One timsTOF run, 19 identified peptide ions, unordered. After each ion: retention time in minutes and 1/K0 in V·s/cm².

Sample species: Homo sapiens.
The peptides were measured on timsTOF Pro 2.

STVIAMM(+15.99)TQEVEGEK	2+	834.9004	54.9	1.090
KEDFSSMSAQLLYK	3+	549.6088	66.6	0.887
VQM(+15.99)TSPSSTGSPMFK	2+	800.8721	45.3	1.045
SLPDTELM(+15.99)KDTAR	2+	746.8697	41.6	1.050
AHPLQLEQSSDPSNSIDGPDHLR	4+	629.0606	54.9	0.933
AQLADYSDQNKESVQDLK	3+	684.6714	49.0	0.916
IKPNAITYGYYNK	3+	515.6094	48.0	0.821
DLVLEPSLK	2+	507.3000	60.8	0.892
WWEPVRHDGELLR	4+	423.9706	61.0	0.811
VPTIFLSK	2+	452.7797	62.1	0.823
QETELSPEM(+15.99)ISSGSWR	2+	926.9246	64.1	1.108
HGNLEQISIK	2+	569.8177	40.9	0.941
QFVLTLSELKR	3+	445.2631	68.6	0.791
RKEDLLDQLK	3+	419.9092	46.2	0.756
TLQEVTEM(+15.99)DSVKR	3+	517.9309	36.7	0.842
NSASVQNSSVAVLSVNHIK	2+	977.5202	56.9	1.229
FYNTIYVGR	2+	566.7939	57.5	0.925
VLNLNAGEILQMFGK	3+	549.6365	76.5	0.858
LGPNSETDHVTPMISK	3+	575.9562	50.5	0.884